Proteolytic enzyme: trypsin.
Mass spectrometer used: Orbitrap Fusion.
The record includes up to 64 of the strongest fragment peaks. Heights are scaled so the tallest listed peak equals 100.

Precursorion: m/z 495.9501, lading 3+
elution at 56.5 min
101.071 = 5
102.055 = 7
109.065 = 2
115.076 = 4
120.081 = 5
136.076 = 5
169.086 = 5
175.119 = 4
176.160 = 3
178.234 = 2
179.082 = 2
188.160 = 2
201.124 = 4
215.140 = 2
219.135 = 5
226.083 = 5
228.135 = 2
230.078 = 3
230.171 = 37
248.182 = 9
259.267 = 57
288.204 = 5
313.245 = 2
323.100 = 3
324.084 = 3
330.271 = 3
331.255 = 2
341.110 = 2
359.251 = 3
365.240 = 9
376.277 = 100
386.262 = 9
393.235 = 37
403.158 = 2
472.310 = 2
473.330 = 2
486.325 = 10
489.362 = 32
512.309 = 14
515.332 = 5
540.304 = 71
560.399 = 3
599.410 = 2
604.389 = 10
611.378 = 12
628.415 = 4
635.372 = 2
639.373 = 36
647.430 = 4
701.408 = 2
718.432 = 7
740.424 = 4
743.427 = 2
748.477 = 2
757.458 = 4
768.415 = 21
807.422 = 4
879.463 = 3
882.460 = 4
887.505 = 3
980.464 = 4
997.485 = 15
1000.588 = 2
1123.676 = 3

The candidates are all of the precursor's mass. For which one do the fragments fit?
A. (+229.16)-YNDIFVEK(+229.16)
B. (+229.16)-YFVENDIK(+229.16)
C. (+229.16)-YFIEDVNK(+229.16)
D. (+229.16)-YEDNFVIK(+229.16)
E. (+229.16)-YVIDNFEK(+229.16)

Option B: (+229.16)-YFVENDIK(+229.16).

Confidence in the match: near certain, 99%
Peaks accounted for:
y1: 376.277
b2: 540.304
b1: 393.235
cleaved tag: 230.171
b3: 639.373
y2: 489.362
b4: 768.415
b6: 997.485
a2: 512.309
a3: 611.378
y3: 604.389
a1: 365.240
E immonium: 102.055
y4: 718.432
F immonium: 120.081
Y immonium: 136.076
a4: 740.424
b5: 882.460
b6-NH3: 980.464
int(ND): 230.078
y1-NH3: 359.251
precursor^2: 743.427
y4-NH3: 701.408